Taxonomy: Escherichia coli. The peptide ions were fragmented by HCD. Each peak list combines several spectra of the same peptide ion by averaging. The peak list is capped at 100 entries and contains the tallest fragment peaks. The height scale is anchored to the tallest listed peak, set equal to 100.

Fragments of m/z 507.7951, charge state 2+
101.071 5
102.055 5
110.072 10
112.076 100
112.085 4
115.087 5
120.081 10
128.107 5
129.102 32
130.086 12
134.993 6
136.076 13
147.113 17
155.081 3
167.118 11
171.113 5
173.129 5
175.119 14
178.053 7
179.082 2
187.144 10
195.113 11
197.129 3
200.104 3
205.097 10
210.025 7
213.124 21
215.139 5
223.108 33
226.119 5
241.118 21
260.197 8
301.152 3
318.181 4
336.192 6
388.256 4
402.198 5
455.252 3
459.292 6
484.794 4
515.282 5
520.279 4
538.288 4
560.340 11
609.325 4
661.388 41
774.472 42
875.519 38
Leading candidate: (ac)-PTITTAQIK, 99%
Explained intensity: 74%
Backbone bonds with an ion: 8 of 8
Peaks accounted for: [(101.07, "imm. Q"), (112.08, "a_1"), (129.10, "y_1-H2O"), (130.09, "y_1-NH3"), (147.11, "y_1"), (187.14, "internal-TI-CO"), (197.13, "internal-TI-H2O"), (200.10, "internal-AQ"), (213.12, "a_2"), (215.14, "internal-TI"), (223.11, "b_2-H2O"), (241.12, "b_2"), (260.20, "y_2"), (301.15, "internal-TAQ"), (336.19, "b_3-H2O"), (388.26, "y_3"), (402.20, "internal-TTAQ"), (455.25, "b_4"), (459.29, "y_4"), (538.29, "b_5-H2O"), (560.34, "y_5"), (609.33, "b_6-H2O"), (661.39, "y_6"), (774.47, "y_7"), (875.52, "y_8")]